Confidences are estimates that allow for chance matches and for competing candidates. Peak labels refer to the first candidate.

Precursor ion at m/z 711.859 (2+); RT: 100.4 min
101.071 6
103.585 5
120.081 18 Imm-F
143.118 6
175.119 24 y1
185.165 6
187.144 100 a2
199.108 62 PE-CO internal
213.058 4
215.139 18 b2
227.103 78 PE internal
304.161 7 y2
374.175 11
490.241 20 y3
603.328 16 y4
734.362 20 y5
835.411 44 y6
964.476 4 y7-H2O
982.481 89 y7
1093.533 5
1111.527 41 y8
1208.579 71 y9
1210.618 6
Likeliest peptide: TLPEFTMLWER [99%]
Chemical formula: C66H99N15O18S | Explained intensity: 93% | Bonds covered: 9 of 10 | Residues the ladder does not order: T1-L2

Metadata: Sample organism: Microbacterium sp. Recorded for this sample: strain: HG3. Digest: trypsin. Data were collected on Q Exactive HF.